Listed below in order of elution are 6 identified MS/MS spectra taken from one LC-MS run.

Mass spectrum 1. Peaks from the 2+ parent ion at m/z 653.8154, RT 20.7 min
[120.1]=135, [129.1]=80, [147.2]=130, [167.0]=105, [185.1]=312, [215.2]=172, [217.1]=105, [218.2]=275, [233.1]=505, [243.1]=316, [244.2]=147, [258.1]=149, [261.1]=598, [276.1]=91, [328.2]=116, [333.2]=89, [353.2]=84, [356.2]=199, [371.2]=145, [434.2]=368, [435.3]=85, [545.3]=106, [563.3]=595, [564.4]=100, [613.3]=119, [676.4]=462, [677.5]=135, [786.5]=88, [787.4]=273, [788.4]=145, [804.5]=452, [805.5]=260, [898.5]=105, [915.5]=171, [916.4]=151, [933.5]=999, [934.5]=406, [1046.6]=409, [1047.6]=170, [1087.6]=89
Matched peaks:
| m/z | ion |
|---|---|
| 147.2 | y1+ |
| 218.2 | y2+ |
| 333.2 | y3+ |
| 434.2 | y4+ |
| 563.3 | y5+ |
| 676.4 | y6+ |
| 804.5 | y7+ |
| 933.5 | y8+ |
| 1046.6 | y9+ |
| 261.1 | b2+ |
| 129.1 | y1-H2O+ |
| 545.3 | y5-H2O+ |
| 786.5 | y7-H2O+ |
| 787.4 | y7-NH3+ |
| 915.5 | y8-H2O+ |
| 243.1 | b2-H2O+ |
| 356.2 | b3-H2O+ |
| 613.3 | b5-H2O+ |
| 233.1 | a2+ |
| 435.3 | y4+ 13C |
| 564.4 | y5+ 13C |
| 677.5 | y6+ 13C |
| 788.4 | y7-NH3+ 13C |
| 805.5 | y7+ 13C |
| 934.5 | y8+ 13C |
| 1047.6 | y9+ 13C |
Candidate: EMIEQIETDAK
Match confidence: almost certain
Modifications: none | Elemental formula: C54H91N13O22S | Mass error: +3.1 ppm | Intensity explained: 80% | Bonds covered: 9 of 10 | Taxon: Nitrosopumilus maritimus | Neutral mass: 1305.616 Da

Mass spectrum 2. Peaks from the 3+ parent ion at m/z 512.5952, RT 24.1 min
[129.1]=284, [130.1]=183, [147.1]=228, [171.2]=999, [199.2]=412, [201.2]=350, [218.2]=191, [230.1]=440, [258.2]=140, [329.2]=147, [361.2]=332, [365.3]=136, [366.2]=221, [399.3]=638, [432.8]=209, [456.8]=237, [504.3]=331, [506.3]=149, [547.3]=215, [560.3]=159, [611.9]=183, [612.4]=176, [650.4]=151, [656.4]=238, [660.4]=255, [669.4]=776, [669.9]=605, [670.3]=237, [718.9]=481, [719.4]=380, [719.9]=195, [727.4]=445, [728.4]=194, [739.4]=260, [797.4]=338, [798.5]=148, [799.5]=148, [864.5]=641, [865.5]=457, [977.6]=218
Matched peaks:
| m/z | ion |
|---|---|
| 147.1 | y1+ |
| 218.2 | y2+ |
| 365.3 | y3+ |
| 656.4 | y5+ |
| 727.4 | y6+ |
| 864.5 | y7+ |
| 432.8 | y7++ |
| 977.6 | y8+ |
| 611.9 | y10++ |
| 669.4 | y11++ |
| 718.9 | y12++ |
| 199.2 | b2+ |
| 129.1 | y1-H2O+ |
| 201.2 | y2-NH3+ |
| 171.2 | a2+ |
| 728.4 | y6+ 13C |
| 865.5 | y7+ 13C |
Candidate: VVDNMIHAYQFAK
Match confidence: almost certain
Modifications: none | Elemental formula: C70H106N18O19S | Mass error: +2.3 ppm | Intensity explained: 51% | Bonds covered: 10 of 12 | Taxon: Nitrosopumilus maritimus | Neutral mass: 1534.764 Da

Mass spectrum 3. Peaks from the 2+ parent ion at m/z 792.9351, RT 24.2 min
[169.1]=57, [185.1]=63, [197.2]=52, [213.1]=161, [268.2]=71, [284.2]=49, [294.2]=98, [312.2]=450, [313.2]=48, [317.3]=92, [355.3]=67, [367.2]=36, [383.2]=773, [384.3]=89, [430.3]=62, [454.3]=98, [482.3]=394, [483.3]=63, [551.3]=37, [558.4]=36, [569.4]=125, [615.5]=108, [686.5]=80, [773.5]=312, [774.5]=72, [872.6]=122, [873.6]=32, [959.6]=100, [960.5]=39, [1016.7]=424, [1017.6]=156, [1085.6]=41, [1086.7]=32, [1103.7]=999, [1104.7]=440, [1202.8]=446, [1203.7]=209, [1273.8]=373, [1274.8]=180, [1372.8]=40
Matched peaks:
| m/z | ion |
|---|---|
| 317.3 | y3+ |
| 430.3 | y4+ |
| 558.4 | y5+ |
| 615.5 | y6+ |
| 686.5 | y7+ |
| 773.5 | y8+ |
| 872.6 | y9+ |
| 959.6 | y10+ |
| 1016.7 | y11+ |
| 1103.7 | y12+ |
| 1202.8 | y13+ |
| 1273.8 | y14+ |
| 1372.8 | y15+ |
| 213.1 | b2+ |
| 312.2 | b3+ |
| 383.2 | b4+ |
| 482.3 | b5+ |
| 569.4 | b6+ |
| 1085.6 | y12-H2O+ |
| 294.2 | b3-H2O+ |
| 551.3 | b6-H2O+ |
| 185.1 | a2+ |
| 284.2 | a3+ |
| 355.3 | a4+ |
| 454.3 | a5+ |
| 384.3 | b4+ 13C |
| 483.3 | b5+ 13C |
| 774.5 | y8+ 13C |
| 873.6 | y9+ 13C |
| 960.5 | y10+ 13C |
| 1017.6 | y11+ 13C |
| 1104.7 | y12+ 13C |
| 1203.7 | y13+ 13C |
| 1274.8 | y14+ 13C |
Candidate: DPVAVSGSVSAGQIGLK
Match confidence: almost certain
Modifications: none | Elemental formula: C68H117N19O24 | Mass error: +2.4 ppm | Intensity explained: 96% | Bonds covered: 13 of 16 | Taxon: Nitrosopumilus maritimus | Neutral mass: 1583.856 Da

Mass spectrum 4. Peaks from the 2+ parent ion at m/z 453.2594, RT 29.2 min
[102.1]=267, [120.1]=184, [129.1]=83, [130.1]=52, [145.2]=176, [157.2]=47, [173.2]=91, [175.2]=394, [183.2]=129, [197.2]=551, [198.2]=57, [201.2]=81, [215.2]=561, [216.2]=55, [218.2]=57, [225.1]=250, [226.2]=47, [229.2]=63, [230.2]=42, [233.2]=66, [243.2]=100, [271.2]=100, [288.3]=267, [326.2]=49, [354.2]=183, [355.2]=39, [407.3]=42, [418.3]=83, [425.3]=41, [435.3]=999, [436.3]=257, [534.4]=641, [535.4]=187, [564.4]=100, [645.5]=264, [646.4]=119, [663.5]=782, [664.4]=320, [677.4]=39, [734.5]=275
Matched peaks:
| m/z | ion |
|---|---|
| 175.2 | y1+ |
| 288.3 | y2+ |
| 435.3 | y3+ |
| 534.4 | y4+ |
| 663.5 | y5+ |
| 243.2 | b2+ |
| 157.2 | y1-H2O+ |
| 271.2 | y2-NH3+ |
| 418.3 | y3-NH3+ |
| 645.5 | y5-H2O+ |
| 225.1 | b2-H2O+ |
| 354.2 | b3-H2O+ |
| 102.1 | a1+ |
| 215.2 | a2+ |
| 120.1 | F immonium |
| 436.3 | y3+ 13C |
| 535.4 | y4+ 13C |
| 664.4 | y5+ 13C |
Candidate: ELEVFLR
Match confidence: almost certain
Modifications: none | Elemental formula: C42H68N10O12 | Mass error: +2.7 ppm | Intensity explained: 72% | Bonds covered: 5 of 6 | Taxon: Nitrosopumilus maritimus | Neutral mass: 904.504 Da

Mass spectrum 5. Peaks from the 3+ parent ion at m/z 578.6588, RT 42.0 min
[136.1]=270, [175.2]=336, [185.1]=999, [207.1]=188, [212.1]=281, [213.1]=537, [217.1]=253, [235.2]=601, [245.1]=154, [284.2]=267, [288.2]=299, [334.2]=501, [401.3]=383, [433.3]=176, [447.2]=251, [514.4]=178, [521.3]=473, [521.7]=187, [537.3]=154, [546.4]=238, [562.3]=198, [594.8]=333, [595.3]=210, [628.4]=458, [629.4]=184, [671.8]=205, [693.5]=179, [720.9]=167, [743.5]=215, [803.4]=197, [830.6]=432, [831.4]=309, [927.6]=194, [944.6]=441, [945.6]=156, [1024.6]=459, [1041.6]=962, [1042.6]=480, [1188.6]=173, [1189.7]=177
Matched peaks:
| m/z | ion |
|---|---|
| 175.2 | y1+ |
| 288.2 | y2+ |
| 401.3 | y3+ |
| 514.4 | y4+ |
| 628.4 | y5+ |
| 743.5 | y6+ |
| 830.6 | y7+ |
| 944.6 | y8+ |
| 1041.6 | y9+ |
| 521.3 | y9++ |
| 1188.6 | y10+ |
| 594.8 | y10++ |
| 213.1 | b2+ |
| 284.2 | b3+ |
| 447.2 | b4+ |
| 546.4 | b5+ |
| 693.5 | b6+ |
| 927.6 | y8-NH3+ |
| 185.1 | a2+ |
| 136.1 | Y immonium |
| 629.4 | y5+ 13C |
| 945.6 | y8+ 13C |
| 1042.6 | y9+ 13C |
Candidate: IVAYVFPNSDNLILR
Match confidence: almost certain
Modifications: none | Elemental formula: C81H128N20O22 | Mass error: +1.9 ppm | Intensity explained: 66% | Bonds covered: 13 of 14 | Taxon: Nitrosopumilus maritimus | Neutral mass: 1732.955 Da

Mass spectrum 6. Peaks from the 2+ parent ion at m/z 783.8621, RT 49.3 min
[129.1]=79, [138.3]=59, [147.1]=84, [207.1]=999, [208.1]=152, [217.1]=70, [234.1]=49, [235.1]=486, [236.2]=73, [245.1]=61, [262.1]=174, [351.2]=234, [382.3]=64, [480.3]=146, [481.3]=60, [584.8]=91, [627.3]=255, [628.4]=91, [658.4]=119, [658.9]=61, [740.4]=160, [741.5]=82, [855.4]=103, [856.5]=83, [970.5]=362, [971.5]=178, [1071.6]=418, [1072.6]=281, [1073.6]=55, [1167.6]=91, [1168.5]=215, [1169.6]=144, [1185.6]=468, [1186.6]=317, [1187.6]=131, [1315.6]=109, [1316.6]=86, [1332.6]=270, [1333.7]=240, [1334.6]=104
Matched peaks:
| m/z | ion |
|---|---|
| 147.1 | y1+ |
| 351.2 | y3+ |
| 480.3 | y4+ |
| 627.3 | y5+ |
| 740.4 | y6+ |
| 855.4 | y7+ |
| 970.5 | y8+ |
| 1071.6 | y9+ |
| 1185.6 | y10+ |
| 1332.6 | y11+ |
| 235.1 | b2+ |
| 382.3 | b3+ |
| 129.1 | y1-H2O+ |
| 1167.6 | y10-H2O+ |
| 1168.5 | y10-NH3+ |
| 1315.6 | y11-NH3+ |
| 217.1 | b2-H2O+ |
| 207.1 | a2+ |
| 481.3 | y4+ 13C |
| 628.4 | y5+ 13C |
| 741.5 | y6+ 13C |
| 971.5 | y8+ 13C |
| 1072.6 | y9+ 13C |
| 1169.6 | y10-NH3+ 13C |
| 1186.6 | y10+ 13C |
| 1316.6 | y11-NH3+ 13C |
| 1333.7 | y11+ 13C |
Candidate: SFFNTDDIFEGFK
Match confidence: almost certain
Modifications: none | Elemental formula: C74H99N15O23 | Mass error: +3.7 ppm | Intensity explained: 83% | Bonds covered: 10 of 12 | Taxon: Nitrosopumilus maritimus | Neutral mass: 1565.710 Da

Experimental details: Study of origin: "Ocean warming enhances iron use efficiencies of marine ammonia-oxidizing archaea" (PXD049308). The sample comes from Nitrosopumilus maritimus SCM1. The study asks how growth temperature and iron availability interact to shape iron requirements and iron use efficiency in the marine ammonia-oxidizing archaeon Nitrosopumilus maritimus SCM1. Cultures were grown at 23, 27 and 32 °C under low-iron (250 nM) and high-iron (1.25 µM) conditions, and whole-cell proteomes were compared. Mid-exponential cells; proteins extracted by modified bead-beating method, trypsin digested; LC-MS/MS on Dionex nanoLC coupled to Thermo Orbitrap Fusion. Sample details: strain: SCM1; material: whole cells; medium: trace metal clean medium with 1 mM ammonia. enzyme=trypsin. Spectra from Orbitrap Fusion. Low-resolution MS/MS; allow 0.5 m/z on fragment masses.